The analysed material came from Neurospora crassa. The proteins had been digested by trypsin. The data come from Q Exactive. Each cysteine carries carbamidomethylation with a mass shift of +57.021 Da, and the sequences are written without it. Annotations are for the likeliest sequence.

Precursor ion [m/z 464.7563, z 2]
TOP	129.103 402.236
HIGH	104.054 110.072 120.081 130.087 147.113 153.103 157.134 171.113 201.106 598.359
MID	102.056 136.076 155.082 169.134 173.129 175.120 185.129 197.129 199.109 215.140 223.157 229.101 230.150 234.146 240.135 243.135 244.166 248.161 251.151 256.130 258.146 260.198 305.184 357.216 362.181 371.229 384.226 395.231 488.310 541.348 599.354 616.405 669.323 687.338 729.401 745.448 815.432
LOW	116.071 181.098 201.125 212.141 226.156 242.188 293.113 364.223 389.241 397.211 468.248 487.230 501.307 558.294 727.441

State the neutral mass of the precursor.
A neutral mass of 927.498 Da follows from (m/z − 1.00728) × 2.

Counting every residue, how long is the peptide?
7 residues in total.

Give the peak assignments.
147.113,y1
248.161,y2
395.231,y3
558.294,y4
687.338,y5
815.432,y6
242.188,b2
371.229,b3
129.103,y1-H2O
130.087,y1-NH3
230.150,y2-H2O
669.323,y5-H2O
102.056,E immonium
120.081,F immonium
136.076,Y immonium

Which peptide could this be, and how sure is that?
LKEYFTK (prob. 90%); alternatively TPMPVPGTK via the M+1 peak (prob. 5%)

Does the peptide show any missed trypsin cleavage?
After K2; 1 in total.

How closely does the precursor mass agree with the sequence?
Since the calculated m/z is 464.7606, the error works out to -9.2 ppm.